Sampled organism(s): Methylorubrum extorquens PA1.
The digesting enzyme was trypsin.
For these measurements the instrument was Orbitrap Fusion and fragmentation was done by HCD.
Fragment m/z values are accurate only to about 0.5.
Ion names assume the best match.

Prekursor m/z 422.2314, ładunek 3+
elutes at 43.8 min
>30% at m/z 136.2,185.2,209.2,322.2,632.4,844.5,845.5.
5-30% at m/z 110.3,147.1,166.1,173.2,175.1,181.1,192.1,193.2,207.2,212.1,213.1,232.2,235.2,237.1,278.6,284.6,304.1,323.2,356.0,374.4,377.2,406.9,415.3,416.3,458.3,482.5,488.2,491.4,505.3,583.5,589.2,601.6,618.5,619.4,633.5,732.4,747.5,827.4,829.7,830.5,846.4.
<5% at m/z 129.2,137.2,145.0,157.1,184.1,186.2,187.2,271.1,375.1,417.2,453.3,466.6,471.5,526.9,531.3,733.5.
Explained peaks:
* 175.1 = y1
* 531.3 = y4
* 632.4 = y5
* 747.5 = y6
* 374.4 = y6++
* 844.5 = y7
* 491.4 = y8++
* 526.9 = y9++
* 583.5 = y10++
* 482.5 = y8-H2O++
* 185.2 = a2
* 110.3 = immonium H
* 845.5 = y7 isotope
Matches:
- VIAHPDTGWLR | 0.99
Elemental formula: C58H89N17O15; Calculated mass: 1263.6724 Da; Mass error: -0.0 ppm; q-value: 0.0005; Source protein: Pseudouridine synthase (KEC54_21785, A0AAX3WC06); Protein's organism: Methylorubrum extorquens; Measured neutral mass: 1263.672 Da